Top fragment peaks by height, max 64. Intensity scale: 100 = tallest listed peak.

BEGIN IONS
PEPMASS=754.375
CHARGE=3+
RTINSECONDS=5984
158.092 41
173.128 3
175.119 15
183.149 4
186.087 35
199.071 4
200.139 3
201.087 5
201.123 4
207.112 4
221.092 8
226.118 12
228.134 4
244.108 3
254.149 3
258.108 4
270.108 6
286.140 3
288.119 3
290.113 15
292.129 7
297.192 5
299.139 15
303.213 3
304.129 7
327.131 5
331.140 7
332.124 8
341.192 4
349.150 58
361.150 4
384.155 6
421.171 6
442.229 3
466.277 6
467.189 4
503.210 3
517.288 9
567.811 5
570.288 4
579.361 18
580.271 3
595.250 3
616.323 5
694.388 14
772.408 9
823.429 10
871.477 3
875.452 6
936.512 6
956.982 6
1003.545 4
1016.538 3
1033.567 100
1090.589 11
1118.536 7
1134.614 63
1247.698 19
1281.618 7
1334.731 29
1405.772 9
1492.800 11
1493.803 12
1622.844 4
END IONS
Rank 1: NAYYGAESASITPLEDLYKR
Assignment confidence: secure
Runners-up: none close
Intensity explained: 80% | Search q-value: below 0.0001
Fragment matches:
* 158.092 = a2
* 173.128 = internal SI-28
* 175.119 = y1
* 186.087 = b2
* 201.087 = internal AE
* 201.123 = internal SI
* 221.092 = internal YG
* 258.108 = internal GAE
* 270.108 = internal AES-18
* 288.119 = internal AES
* 292.129 = internal YGA
* 299.139 = internal YY-28
* 303.213 = y2
* 327.131 = internal YY
* 331.140 = b3-18
* 332.124 = b3-17
* 349.150 = b3
* 384.155 = internal YYG
* 421.171 = internal YGAE
* 466.277 = y3
* 517.288 = y8^2+
* 567.811 = y9^2+
* 579.361 = y4
* 694.388 = y5
* 823.429 = y6
* 875.452 = y16^2+
* 936.512 = y7
* 956.982 = y17^2+
* 1016.538 = y8-17
* 1033.567 = y8
* 1134.614 = y9
* 1247.698 = y10
* 1334.731 = y11
* 1405.772 = y12
* 1492.800 = y13
* 1493.803 = y13 isotope
Probably mixed in: GPAVGIDLGTTYSC[+57.0215]VGVFQHGK, 3+, precursor 755.04. Ions: b3 226.118, y3 341.192, y5 616.323, y7 772.408, y8 871.477, y10 1118.536

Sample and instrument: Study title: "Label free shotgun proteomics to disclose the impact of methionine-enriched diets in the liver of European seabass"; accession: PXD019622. The material is from Dicentrarchus labrax. Conditions of this sample: material: liver; time: 85 days of feeding. Digested with trypsin. MS instrument: Q Exactive.